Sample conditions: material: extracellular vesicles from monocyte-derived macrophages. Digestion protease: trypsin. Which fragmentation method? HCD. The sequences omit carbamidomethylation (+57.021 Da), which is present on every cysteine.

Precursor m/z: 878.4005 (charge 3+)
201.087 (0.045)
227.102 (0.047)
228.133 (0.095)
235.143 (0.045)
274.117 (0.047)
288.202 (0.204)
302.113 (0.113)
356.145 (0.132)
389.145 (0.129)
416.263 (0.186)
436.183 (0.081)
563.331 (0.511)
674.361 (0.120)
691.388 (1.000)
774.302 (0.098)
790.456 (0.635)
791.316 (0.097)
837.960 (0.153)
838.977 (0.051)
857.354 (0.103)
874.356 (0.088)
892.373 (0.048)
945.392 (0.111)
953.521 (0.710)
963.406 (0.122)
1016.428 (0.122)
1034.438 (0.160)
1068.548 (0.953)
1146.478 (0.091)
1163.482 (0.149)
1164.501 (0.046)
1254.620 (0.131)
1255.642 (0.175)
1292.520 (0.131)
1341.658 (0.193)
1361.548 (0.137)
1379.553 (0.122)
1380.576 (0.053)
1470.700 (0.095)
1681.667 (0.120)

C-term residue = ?
Arginine, i.e. R.

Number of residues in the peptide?
It has 22 residues.

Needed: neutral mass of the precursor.
The neutral mass is 2632.180 Da, from (m/z − 1.00728) × 3.

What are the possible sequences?
YGTNPEETAAEESWDYVQFQLR
Probability correct: 0.99
Not ruled out: none

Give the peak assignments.
- y2, 288.202
- y3, 416.263
- y4, 563.331
- y5, 691.388
- y6, 790.456
- y7, 953.521
- y8, 1068.548
- y9, 1254.620
- y10, 1341.658
- y11, 1470.700
- b4, 436.183
- b7, 791.316
- b8, 892.373
- b9, 963.406
- b10, 1034.438
- b11, 1163.482
- b12, 1292.520
- b13, 1379.553
- y5-17, 674.361
- b7-17, 774.302
- b8-18, 874.356
- b9-18, 945.392
- b10-18, 1016.428
- b13-18, 1361.548
- internal-AE, 201.087
- internal-PE, 227.102
- internal-VQ, 228.133
- internal-SW, 274.117
- internal-WD, 302.113
- internal-PEE, 356.145
- internal-SWD, 389.145

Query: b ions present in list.
b4, b7, b8, b9, b10, b11, b12 and b13.

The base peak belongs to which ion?
Peak m/z 691.388 -> y5: the last 5 residues (QFQLR), charge 1+.

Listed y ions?
y2, y3, y4, y5, y6, y7, y8, y9, y10 and y11.